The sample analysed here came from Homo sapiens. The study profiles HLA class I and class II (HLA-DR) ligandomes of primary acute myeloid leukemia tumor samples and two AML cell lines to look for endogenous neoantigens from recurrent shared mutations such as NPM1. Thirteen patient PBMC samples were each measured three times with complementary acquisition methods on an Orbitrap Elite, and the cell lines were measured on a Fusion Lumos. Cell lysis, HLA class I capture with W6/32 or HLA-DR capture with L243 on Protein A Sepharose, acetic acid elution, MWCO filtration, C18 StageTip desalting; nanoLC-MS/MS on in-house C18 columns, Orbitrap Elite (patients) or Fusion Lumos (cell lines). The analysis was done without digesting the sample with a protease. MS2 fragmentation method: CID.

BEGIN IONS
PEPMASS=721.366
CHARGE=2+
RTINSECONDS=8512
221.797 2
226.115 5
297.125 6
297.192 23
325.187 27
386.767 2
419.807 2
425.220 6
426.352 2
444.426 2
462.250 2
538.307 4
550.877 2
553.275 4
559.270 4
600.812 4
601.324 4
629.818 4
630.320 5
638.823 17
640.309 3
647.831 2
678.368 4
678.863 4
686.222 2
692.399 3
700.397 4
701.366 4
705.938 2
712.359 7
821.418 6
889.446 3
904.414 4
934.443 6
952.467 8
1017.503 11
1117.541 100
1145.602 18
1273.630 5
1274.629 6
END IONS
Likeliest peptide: PAGVPMSTYLKMF - very strong, 99%
Elemental formula: C67H104N14O17S2 | Monoisotopic mass: 1440.7145 Da | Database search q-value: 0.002 | Source protein: Ubiquinol-cytochrome c reductase complex assembly factor 6 (UQCC6, Q69YU5) | Location: 2-14 | Protein's organism: Homo sapiens | Precursor neutral mass: 1440.717 Da | Order taken from the database: P1-A2, P5-M6
Identified fragments: y9 1117.541, b4 325.187, a4 297.192, b11 1145.602, b12++ 638.823, b10 1017.503, parent-H2O++ 712.359, y3 425.220, y2 297.125, y11 13C 1274.629, b3 226.115, b12-NH3++ 630.320, y11 1273.630, b12-H2O++ 629.818, y5 701.366, y4 538.307, y9++ 559.270, b6 553.275, b9 904.414, b7 640.309, y7 889.446